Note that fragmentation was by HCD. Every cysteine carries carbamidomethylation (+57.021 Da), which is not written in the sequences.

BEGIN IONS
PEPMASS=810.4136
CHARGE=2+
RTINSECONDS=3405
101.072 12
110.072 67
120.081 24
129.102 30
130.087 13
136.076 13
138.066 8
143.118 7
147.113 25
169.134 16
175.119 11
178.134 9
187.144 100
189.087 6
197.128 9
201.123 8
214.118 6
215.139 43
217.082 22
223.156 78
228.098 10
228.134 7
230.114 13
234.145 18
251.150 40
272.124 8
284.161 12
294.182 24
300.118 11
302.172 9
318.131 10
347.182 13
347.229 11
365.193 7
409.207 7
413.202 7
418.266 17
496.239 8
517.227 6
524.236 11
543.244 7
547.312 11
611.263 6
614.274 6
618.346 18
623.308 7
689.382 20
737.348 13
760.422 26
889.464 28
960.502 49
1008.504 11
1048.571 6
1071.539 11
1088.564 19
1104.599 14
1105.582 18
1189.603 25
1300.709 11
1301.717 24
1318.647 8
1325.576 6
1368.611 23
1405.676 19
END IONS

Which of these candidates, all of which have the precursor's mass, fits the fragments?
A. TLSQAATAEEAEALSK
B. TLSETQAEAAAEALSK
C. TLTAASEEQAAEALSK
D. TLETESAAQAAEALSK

Selected: B, TLSETQAEAAAEALSK. Counting the matched b and y ions gives 10 for A, 16 for B, 9 for C and 9 for D.

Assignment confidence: near certain
Matched peaks:
Imm-Q 101.072
y1-H2O 129.102
y1-NH3 130.087
y1 147.113
a2 187.144
int. SE-CO 189.087
b2-H2O 197.128
int. LS 201.123
int. AAA 214.118
b2 215.139
int. SE 217.082
int. TQ 230.114
y2 234.145
int. AEA 272.124
b3-H2O 284.161
int. SET-H2O 300.118
b3 302.172
int. SET 318.131
y3 347.229
b4-H2O 413.202
y4 418.266
y5 547.312
y6 618.346
y7 689.382
y8 760.422
y9 889.464
y10 960.502
y11-NH3 1071.539
y11 1088.564
y12 1189.603
y13 1318.647
y14 1405.676